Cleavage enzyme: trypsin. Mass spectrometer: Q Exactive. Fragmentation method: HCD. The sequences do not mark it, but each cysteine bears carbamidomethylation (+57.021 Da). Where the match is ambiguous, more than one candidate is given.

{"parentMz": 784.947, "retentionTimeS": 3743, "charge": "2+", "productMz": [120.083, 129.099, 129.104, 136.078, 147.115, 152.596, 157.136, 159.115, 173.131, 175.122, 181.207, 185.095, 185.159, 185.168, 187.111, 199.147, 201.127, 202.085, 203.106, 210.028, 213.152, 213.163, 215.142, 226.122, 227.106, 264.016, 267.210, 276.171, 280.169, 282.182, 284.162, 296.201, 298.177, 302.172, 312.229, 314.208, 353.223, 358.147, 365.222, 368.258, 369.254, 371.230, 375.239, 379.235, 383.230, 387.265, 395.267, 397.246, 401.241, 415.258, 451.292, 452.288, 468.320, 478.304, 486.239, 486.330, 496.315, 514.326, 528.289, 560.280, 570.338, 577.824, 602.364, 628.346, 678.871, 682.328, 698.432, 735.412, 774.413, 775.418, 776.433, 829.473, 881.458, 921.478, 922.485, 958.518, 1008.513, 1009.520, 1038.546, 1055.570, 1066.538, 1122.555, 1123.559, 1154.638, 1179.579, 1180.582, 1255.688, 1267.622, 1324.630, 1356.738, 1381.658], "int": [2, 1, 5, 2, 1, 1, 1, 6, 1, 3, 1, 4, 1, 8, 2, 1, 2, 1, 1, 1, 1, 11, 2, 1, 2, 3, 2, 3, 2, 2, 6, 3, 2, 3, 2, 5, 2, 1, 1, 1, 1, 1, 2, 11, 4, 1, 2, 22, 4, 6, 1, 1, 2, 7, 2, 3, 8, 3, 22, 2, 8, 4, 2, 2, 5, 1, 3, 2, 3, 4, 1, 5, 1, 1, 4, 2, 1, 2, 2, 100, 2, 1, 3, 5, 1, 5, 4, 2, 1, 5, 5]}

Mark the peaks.
y1 (175.122), y5 (570.338), y6 (698.432), y7 (829.473), y8 (958.518), y9 (1055.570), y9(2+) (528.289), y10 (1154.638), y10(2+) (577.824), y11 (1255.688), y11(2+) (628.346), y12 (1356.738), y12(2+) (678.871), y13(2+) (735.412), b2 (213.163), b3 (314.208), b4 (415.258), b5 (514.326), y9-NH3 (1038.546), b3-H2O (296.201), b4-H2O (397.246), b5-H2O (496.315), a2 (185.168), a4 (387.265), a5 (486.330), prec-NH3(2+) (776.433), int. PQ (226.122), int. TTV-H2O (284.162), int. TVP (298.177), int. TTV (302.172), int. PEM (358.147), int. PEMK (486.239)

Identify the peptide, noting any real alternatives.
VLTTVPEMKPQGLR (prob. 0.99)

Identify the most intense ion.
The annotation at m/z 1055.570 is y9, which stands for the last 9 residues (PEMKPQGLR), charge 1+.

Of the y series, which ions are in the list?
y1, y5, y6, y7, y8, y9, y10, y11, y12 and y13.

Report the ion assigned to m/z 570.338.
At m/z 570.338 the ion is y5, which denotes the last 5 residues (PQGLR), charge 1+.